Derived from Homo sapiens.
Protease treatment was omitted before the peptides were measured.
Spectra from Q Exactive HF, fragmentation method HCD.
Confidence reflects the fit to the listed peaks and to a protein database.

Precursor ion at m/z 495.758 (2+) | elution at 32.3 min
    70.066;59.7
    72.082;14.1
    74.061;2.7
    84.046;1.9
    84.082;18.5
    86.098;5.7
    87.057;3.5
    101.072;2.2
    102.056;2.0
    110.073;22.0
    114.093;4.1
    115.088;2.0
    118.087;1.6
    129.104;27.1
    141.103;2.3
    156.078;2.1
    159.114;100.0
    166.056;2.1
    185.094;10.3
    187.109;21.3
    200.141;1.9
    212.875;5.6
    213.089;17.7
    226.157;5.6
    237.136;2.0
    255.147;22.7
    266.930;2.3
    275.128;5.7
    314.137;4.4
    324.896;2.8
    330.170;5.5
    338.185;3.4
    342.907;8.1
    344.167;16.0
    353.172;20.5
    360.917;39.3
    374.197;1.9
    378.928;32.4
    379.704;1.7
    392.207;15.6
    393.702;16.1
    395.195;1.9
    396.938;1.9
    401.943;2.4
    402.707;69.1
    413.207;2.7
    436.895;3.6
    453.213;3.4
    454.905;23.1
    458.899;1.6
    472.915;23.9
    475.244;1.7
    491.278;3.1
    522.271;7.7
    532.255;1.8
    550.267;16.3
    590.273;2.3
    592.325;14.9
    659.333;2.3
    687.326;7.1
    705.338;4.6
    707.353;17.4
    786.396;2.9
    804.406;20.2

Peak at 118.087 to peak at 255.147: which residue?
The interval measures 137.060 and matches histidine (H), residue mass 137.059.

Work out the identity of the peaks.
118.087 -> y1 | 255.147 -> y2 | 392.207 -> y3 | 491.278 -> y4 | 592.325 -> y5 | 707.353 -> y6 | 804.406 -> y7 | 402.707 -> y7^2 | 187.109 -> b2 | 237.136 -> y2-H2O | 374.197 -> y3-H2O | 786.396 -> y7-H2O | 393.702 -> y7-H2O^2 | 159.114 -> a2 | 185.094 -> internal PD-CO | 213.089 -> internal PD | 275.128 -> internal HH | 314.137 -> internal PDT | 338.185 -> internal TVH | 413.207 -> internal VPDT | 453.213 -> internal DTVH | 475.244 -> internal TVHH | 550.267 -> internal PDTVH | 687.326 -> internal PDTVHH | 70.066 -> Imm-P | 72.082 -> Imm-V | 74.061 -> Imm-T | 110.073 -> Imm-H

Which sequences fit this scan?
SVPDTVHHV [almost certain]

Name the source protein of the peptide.
ATP-dependent RNA helicase DDX1 (DDX1, Q92499), residues 436 to 444.